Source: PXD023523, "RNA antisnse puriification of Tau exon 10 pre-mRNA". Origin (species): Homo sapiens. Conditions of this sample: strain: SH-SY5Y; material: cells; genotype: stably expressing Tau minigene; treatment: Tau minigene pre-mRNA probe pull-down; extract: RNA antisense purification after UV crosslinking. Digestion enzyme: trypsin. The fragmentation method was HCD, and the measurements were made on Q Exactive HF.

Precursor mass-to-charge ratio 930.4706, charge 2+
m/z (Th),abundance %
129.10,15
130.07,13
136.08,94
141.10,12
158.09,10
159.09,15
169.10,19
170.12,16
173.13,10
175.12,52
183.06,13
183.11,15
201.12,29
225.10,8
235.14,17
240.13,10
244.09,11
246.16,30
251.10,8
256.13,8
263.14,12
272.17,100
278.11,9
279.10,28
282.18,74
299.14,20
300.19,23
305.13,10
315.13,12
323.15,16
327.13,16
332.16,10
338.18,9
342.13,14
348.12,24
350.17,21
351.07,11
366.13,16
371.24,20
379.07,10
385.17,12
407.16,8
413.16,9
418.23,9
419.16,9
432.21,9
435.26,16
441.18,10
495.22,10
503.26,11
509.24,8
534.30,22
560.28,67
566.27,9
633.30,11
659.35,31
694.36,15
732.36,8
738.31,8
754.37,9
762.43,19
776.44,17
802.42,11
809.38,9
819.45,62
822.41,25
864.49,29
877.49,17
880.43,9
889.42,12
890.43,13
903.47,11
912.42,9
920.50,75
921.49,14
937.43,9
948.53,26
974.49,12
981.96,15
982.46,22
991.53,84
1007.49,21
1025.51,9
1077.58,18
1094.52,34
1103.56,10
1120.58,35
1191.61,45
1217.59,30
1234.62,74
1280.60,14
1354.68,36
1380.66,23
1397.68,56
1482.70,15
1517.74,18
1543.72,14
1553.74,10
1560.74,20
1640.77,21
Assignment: ISVYYNEATGGK[Carbamyl]YVPR, probability 0.90
Monoisotopic mass: 1858.9214 Da | Error: +2.8 ppm | Explained intensity: 52% | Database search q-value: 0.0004 | Measured neutral mass: 1858.927 Da
Fragment matches: 175.12 is y1 | 272.17 is y2 | 371.24 is y3 | 534.30 is y4 | 762.43 is y6 | 819.45 is y7 | 920.50 is y8 | 991.53 is y9 | 1120.58 is y10 | 1234.62 is y11 | 1397.68 is y12 | 1560.74 is y13 | 201.12 is b2 | 300.19 is b3 | 158.09 is y1-NH3 | 802.42 is y7-NH3 | 903.47 is y8-NH3 | 1103.56 is y10-NH3 | 1217.59 is y11-NH3 | 1380.66 is y12-NH3 | 1543.72 is y13-NH3 | 183.11 is b2-H2O | 282.18 is b3-H2O | 173.13 is a2 | 235.14 is internal VY-CO | 244.09 is internal NE | 263.14 is internal VY | 278.11 is internal YN | 299.14 is internal YY-CO | 315.13 is internal NEA | 327.13 is internal YY | 332.16 is internal SVY-H2O | 350.17 is internal SVY | 407.16 is internal YNE | 441.18 is internal YYN | 136.08 is imm Y